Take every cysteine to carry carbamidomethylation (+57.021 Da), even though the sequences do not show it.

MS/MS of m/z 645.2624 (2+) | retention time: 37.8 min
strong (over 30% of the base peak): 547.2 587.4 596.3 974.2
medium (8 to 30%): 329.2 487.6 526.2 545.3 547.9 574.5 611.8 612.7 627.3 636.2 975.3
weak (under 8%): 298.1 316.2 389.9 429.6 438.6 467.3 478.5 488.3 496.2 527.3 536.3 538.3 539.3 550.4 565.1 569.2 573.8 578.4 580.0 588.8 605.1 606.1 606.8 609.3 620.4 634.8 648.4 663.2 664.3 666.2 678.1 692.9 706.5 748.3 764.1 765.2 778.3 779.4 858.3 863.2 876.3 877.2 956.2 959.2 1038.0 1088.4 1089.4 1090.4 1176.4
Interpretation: ISDPLTS[+79.9663]S[+79.9663]PGR
Conf.: almost certain
Mods: phosphorylation on S7 and phosphorylation on S8
Chemical formula: C47H82N14O24P2
Precursor error: +0.1 ppm
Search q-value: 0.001
From protein: DNA replication licensing factor MCM2 (Mcm2, P97310)
Protein positions: 20-30
Protein's organism: Mus musculus
Neutral mass: 1288.510 Da
Fragment ions: 298.1 (b3-H2O), 316.2 (b3), 329.2 (y3), 487.6 (y8++), 496.2 (y4), 526.2 (b5), 527.3 (b5 isotope), 545.3 (y9++), 565.1 (y5-H3PO4), 596.3 (precursor-H3PO4++), 609.3 (b6-H2O), 627.3 (b6), 636.2 (precursor-H2O++), 663.2 (y5), 664.3 (y5 isotope), 666.2 (y6-H3PO4), 764.1 (y6), 863.2 (b8-H3PO4), 974.2 (y8), 975.3 (y8 isotope), 1089.4 (y9), 1090.4 (y9 isotope), 1176.4 (y10)

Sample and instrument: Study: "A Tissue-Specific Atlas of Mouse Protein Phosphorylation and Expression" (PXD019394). Species: Mus musculus. Sample conditions: run type: fraction series; material: testis; extract: phosphopeptides, SCX-IMAC enrichment; fraction: 2. Protease used: trypsin. The fragmentation method was CID, and the measurements were made on LTQ Orbitrap. The fragment scans are low resolution (about ±0.5 m/z).